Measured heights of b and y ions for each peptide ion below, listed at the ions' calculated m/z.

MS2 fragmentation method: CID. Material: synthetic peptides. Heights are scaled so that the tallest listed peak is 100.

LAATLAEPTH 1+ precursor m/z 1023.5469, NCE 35
354.177/100.0 = y3;
357.213/4.0 = b4;
470.297/6.0 = b5;
483.220/17.0 = y4;
541.334/6.0 = b6;
554.257/39.0 = y5;
667.341/19.0 = y6;
670.377/39.0 = b7;
767.430/4.0 = b8;
768.389/35.0 = y7;
839.426/38.0 = y8;
868.477/17.0 = b9;
910.463/4.0 = y9

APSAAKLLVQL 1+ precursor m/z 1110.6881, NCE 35
327.166/1.0 = b4;
398.203/3.0 = b5;
526.298/6.0 = b6;
639.382/14.0 = b7;
713.492/4.0 = y6;
752.466/33.0 = b8;
784.529/2.0 = y7;
851.535/100.0 = b9;
855.566/2.0 = y8;
942.598/4.0 = y9;
979.594/55.0 = b10

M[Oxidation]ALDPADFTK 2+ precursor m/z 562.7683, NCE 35
219.080/28.0 = b2;
248.160/3.0 = y2;
332.164/42.0 = b3;
339.676/4.0 = y6^2;
395.229/10.0 = y3;
447.191/47.0 = b4;
510.256/4.0 = y4;
544.244/2.0 = b5;
581.293/3.0 = y5;
615.281/2.0 = b6;
678.346/100.0 = y6;
730.308/6.0 = b7;
793.373/96.0 = y7;
877.376/5.0 = b8;
906.457/54.0 = y8;
977.494/6.0 = y9;
978.424/6.0 = b9

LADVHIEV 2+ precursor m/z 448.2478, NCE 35
185.128/32.0 = b2;
247.129/3.0 = y2;
300.155/7.0 = b3;
325.187/1.0 = b6^2;
356.187/13.0 = y6^2;
360.213/3.0 = y3;
389.708/48.0 = b7^2;
391.706/1.0 = y7^2;
399.224/5.0 = b4;
497.272/6.0 = y4;
536.283/7.0 = b5;
596.340/8.0 = y5;
649.367/11.0 = b6;
711.367/100.0 = y6;
778.409/35.0 = b7;
782.404/24.0 = y7

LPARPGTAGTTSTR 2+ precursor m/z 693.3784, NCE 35
211.144/2.0 = b2;
276.167/2.0 = y2;
282.181/2.0 = b3;
363.199/3.0 = y3;
397.704/1.0 = y8^2;
411.235/1.0 = b9^2;
438.282/25.0 = b4;
464.246/1.0 = y4;
474.741/8.0 = y10^2;
535.335/1.0 = b5;
552.791/16.0 = y11^2;
565.294/3.0 = y5;
588.310/10.0 = y12^2;
592.357/10.0 = b6;
606.323/4.0 = b13^2;
622.315/5.0 = y6;
636.836/6.0 = y13^2;
764.441/3.0 = b8;
794.400/2.0 = y8;
821.463/4.0 = b9;
851.422/3.0 = y9;
922.510/4.0 = b10;
948.474/100.0 = y10;
1023.558/6.0 = b11;
1110.590/4.0 = b12;
1211.638/11.0 = b13

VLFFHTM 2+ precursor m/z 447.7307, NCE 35
213.160/35.0 = b2;
341.655/4.0 = y5^2;
360.228/5.0 = b3;
388.165/2.0 = y3;
535.233/10.0 = y4;
682.302/100.0 = y5;
795.386/4.0 = y6

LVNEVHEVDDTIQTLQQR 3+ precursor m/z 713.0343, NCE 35
303.178/15.0 = y2;
387.217/9.0 = y6^2;
431.236/48.0 = y3;
443.759/3.0 = y7^2;
494.283/2.0 = y8^2;
518.259/1.0 = b9^2;
544.320/32.0 = y4;
551.796/1.0 = y9^2;
555.314/2.0 = b5;
575.772/4.0 = b10^2;
609.310/2.0 = y10^2;
626.296/53.0 = b11^2;
645.368/53.0 = y5;
682.838/57.0 = b12^2;
692.373/5.0 = b6;
746.868/45.0 = b13^2;
773.426/100.0 = y6;
791.895/1.0 = y13^2;
797.391/43.0 = b14^2;
821.415/2.0 = b7;
841.429/2.0 = y14^2;
853.933/36.0 = b15^2;
886.510/4.0 = y7;
905.950/1.0 = y15^2;
917.963/39.0 = b16^2;
920.484/6.0 = b8;
962.972/13.0 = y16^2;
981.992/17.0 = b17^2;
987.558/1.0 = y8;
1035.510/3.0 = b9;
1150.537/4.0 = b10;
1251.585/17.0 = b11;
1364.669/12.0 = b12;
1492.728/1.0 = b13

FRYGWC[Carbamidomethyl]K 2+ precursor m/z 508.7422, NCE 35
147.113/9.0 = y1;
262.634/1.0 = b4^2;
304.177/24.0 = b2;
307.143/39.0 = y2;
355.674/16.0 = b5^2;
435.208/11.0 = y6^2;
435.689/28.0 = b6^2;
467.240/7.0 = b3;
493.223/9.0 = y3;
524.262/16.0 = b4;
550.244/10.0 = y4;
710.341/96.0 = b5;
713.308/54.0 = y5;
869.409/6.0 = y6;
870.372/100.0 = b6

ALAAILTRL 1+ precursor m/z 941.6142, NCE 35
327.203/35.0 = b4;
389.251/10.0 = y3;
440.287/35.0 = b5;
502.335/5.0 = y4;
553.371/15.0 = b6;
654.419/15.0 = b7;
686.456/5.0 = y6;
757.493/5.0 = y7;
810.520/100.0 = b8

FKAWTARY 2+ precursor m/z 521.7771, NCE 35
182.081/6.0 = y1;
276.171/29.0 = b2;
338.182/1.0 = y2;
347.208/12.0 = b3;
348.677/2.0 = y5^2;
409.219/6.0 = y3;
431.240/20.0 = b7^2;
448.243/18.0 = y7^2;
510.267/16.0 = y4;
533.287/4.0 = b4;
634.335/2.0 = b5;
696.346/36.0 = y5;
767.383/100.0 = y6;
861.473/5.0 = b7

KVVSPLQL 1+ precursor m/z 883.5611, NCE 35
260.160/5.0 = y2;
327.239/2.0 = b3;
373.245/4.0 = y3;
414.271/18.0 = b4;
470.297/90.0 = y4;
511.324/4.0 = b5;
557.329/59.0 = y5;
624.408/37.0 = b6;
656.398/13.0 = y6;
752.466/100.0 = b7;
755.466/9.0 = y7

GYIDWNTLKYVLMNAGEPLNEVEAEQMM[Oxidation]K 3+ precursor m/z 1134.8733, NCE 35
425.189/4.0 = y3;
553.247/10.0 = y4;
555.744/3.0 = y9^2;
612.765/3.0 = y10^2;
627.811/2.0 = b10^2;
635.282/5.0 = b5;
669.307/4.0 = y11^2;
677.346/3.0 = b11^2;
682.290/11.0 = y5;
717.834/45.0 = y12^2;
733.888/5.0 = b12^2;
749.325/2.0 = b6;
753.327/20.0 = y6;
782.355/5.0 = y13^2;
799.408/4.0 = b13^2;
810.866/6.0 = y14^2;
846.384/8.0 = y15^2;
850.373/4.0 = b7;
856.429/3.0 = b14^2;
882.370/29.0 = y7;
891.948/10.0 = b15^2;
903.406/6.0 = y16^2;
920.459/7.0 = b16^2;
963.457/10.0 = b8;
968.926/12.0 = y17^2;
981.438/20.0 = y8;
984.980/12.0 = b17^2;
1025.468/16.0 = y18^2;
1033.506/10.0 = b18^2;
1075.002/5.0 = y19^2;
1090.048/18.0 = b19^2;
1091.552/19.0 = b9;
1110.481/15.0 = y9;
1147.070/3.0 = b20^2;
1156.534/2.0 = y20^2;
1211.591/11.0 = b21^2;
1220.581/6.0 = y21^2;
1224.524/14.0 = y10;
1254.615/9.0 = b10;
1261.125/6.0 = b22^2;
1277.124/5.0 = y22^2;
1325.646/23.0 = b23^2;
1327.647/9.0 = y23^2;
1337.608/4.0 = y11;
1353.684/21.0 = b11;
1361.165/5.0 = b24^2;
1384.669/5.0 = y24^2;
1425.686/22.0 = b25^2;
1434.660/100.0 = y12;
1466.768/12.0 = b12;
1477.708/2.0 = y25^2;
1489.716/8.0 = b26^2;
1535.222/4.0 = y26^2;
1555.236/7.0 = b27^2;
1563.703/9.0 = y13;
1591.764/2.0 = y27^2;
1597.808/14.0 = b13;
1620.724/19.0 = y14;
1628.754/6.0 = b28^2;
1691.761/5.0 = y15;
1711.851/2.0 = b14;
1782.888/3.0 = b15;
1805.804/3.0 = y16;
1839.910/3.0 = b16;
1936.845/1.0 = y17;
1968.952/7.0 = b17

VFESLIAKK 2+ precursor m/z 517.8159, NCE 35
247.144/28.0 = b2;
275.208/4.0 = y2;
346.245/11.0 = y3;
376.187/6.0 = b3;
394.747/7.0 = y7^2;
444.763/2.0 = b8^2;
459.329/20.0 = y4;
463.219/3.0 = b4;
468.282/65.0 = y8^2;
572.413/10.0 = y5;
576.303/5.0 = b5;
659.445/45.0 = y6;
689.387/4.0 = b6;
760.424/4.0 = b7;
788.488/100.0 = y7;
888.519/3.0 = b8;
935.556/14.0 = y8

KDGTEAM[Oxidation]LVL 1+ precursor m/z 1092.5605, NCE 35
531.241/4.0 = b5;
602.278/5.0 = b6;
749.313/6.0 = b7;
849.439/1.0 = y8;
862.398/32.0 = b8;
961.466/100.0 = b9